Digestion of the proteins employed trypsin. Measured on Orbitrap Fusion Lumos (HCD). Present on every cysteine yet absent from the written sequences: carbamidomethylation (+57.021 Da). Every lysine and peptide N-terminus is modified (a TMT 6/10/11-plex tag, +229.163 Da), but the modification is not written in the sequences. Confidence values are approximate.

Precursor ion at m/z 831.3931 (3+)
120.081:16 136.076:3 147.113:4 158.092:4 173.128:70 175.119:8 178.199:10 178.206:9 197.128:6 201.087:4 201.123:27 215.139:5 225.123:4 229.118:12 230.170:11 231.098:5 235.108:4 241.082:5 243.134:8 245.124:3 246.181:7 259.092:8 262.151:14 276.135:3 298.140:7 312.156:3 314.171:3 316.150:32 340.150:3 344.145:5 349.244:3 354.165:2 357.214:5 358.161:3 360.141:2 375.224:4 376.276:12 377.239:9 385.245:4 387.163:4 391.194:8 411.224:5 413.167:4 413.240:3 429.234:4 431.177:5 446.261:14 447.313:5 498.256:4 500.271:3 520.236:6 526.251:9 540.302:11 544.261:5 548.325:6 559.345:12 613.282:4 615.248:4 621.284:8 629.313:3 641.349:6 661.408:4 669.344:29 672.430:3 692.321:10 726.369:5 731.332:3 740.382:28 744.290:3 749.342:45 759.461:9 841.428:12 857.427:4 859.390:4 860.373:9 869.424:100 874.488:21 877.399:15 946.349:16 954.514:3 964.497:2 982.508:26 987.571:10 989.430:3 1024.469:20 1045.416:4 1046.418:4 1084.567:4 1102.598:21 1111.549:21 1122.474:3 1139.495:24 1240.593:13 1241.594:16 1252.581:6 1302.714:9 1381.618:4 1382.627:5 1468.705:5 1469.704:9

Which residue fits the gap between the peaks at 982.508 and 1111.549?
The spacing comes out at 129.041. That corresponds to glutamate (E), residue mass 129.043.

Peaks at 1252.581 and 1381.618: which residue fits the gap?
It works out to 129.037, which fits glutamate (E) (residue mass 129.043).

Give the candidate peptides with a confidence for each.
FYEAELEELDFQGATEESR
Probability correct: 0.99

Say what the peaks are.
| m/z | ion |
|---|---|
| 869.424 | b5 |
| 749.342 | y7 |
| 669.344 | b3 |
| 740.382 | b4 |
| 201.123 | LD-CO internal |
| 982.508 | b6 |
| 1139.495 | y10 |
| 1111.549 | b7 |
| 1024.469 | y9 |
| 120.081 | immonium F |
| 1241.594 | b8 iso1 |
| 877.399 | y8 |
| 262.151 | y2 |
| 1240.593 | b8 |
| 841.428 | a5 |
| 229.118 | LD internal |
| 540.302 | b2 |
| 230.170 | intact tag |
| 692.321 | y6 |
| 377.239 | b1 |
| 860.373 | y8-NH3 |
| 621.284 | y5 |
| 259.092 | EE internal |
| 175.119 | y1 |
| 243.134 | EL internal |
| 391.194 | y3 |
| 641.349 | a3 |
| 1252.581 | y11 |
| 520.236 | y4 |
| 215.139 | EL-CO internal |
| 231.098 | TE internal |
| 1468.705 | b10 |
| 1382.627 | y12 iso1 |
| 431.177 | ATEE internal |
| 241.082 | EE-H2O internal |
| 201.087 | EA internal |
| 225.123 | EL-H2O internal |
| 158.092 | y1-NH3 |
| 1381.618 | y12 |
| 859.390 | y8-H2O |
| 276.135 | FQ internal |
| 358.161 | ELD internal |
| 314.171 | AEL internal |
| 954.514 | a6 |
| 731.332 | y7-H2O |
| 245.124 | y2-NH3 |
| 340.150 | ELD-H2O internal |
| 1122.474 | y10-NH3 |
| 136.076 | immonium Y |
| 349.244 | a1 |
| 964.497 | b6-H2O |
| 360.141 | TEE internal |